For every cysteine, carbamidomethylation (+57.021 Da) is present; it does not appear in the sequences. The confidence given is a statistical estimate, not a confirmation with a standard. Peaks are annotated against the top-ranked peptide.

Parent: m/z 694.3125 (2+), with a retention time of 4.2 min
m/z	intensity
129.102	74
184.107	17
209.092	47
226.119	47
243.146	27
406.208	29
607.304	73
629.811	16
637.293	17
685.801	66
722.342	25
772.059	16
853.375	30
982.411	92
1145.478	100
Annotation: 607.304 [y5], 722.342 [y6], 853.375 [y7], 982.411 [y8], 1145.478 [y9], 637.293 [y10^2], 243.146 [b2], 406.208 [b3], 226.119 [b2-17], 685.801 [precursor-17^2]
ID: NKYEMDHHTGR
Match probability: 99%
Alternatives: none close
Modified residues: none
Precursor mass error: +0.4 ppm
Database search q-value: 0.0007
Taxon: Frankia alni
Measured neutral mass: 1386.610 Da
Order taken from the database: H7-R11

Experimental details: The sample comes from Frankia alni. The sample: strain: ACN14a. The digestion used trypsin. Instrument = Q Exactive HF.